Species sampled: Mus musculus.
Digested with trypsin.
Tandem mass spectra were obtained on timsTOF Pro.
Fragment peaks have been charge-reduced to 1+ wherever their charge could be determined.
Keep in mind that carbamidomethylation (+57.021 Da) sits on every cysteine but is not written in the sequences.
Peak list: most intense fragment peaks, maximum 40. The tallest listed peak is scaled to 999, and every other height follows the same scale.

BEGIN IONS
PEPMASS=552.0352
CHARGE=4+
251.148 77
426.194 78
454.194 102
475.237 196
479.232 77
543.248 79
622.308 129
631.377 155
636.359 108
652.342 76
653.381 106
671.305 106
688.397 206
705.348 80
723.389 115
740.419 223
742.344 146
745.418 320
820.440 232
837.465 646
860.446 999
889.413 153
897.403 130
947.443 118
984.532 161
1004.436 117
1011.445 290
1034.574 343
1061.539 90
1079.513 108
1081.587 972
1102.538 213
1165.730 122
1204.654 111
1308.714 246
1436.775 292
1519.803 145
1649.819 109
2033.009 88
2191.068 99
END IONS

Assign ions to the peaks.
- y5, 653.381
- y6, 740.419
- y7, 837.465
- y8, 984.532
- y9, 1081.587
- y11, 1308.714
- y12, 1436.775
- b2, 251.148
- b4, 475.237
- b5, 622.308
- b7, 897.403
- b8, 1011.445
- b15^2+, 889.413
- y5-NH3, 636.359
- y6-NH3, 723.389
- y7-NH3, 820.440
- y13-CH4SO, 1519.803
- b6-CH4SO, 705.348
- b8-CH4SO, 947.443

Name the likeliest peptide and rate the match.
HISHFM[Oxidation]QNIPFPSPQRPR - 0.99

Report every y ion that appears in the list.
y5, y6, y7, y8, y9, y11 and y12.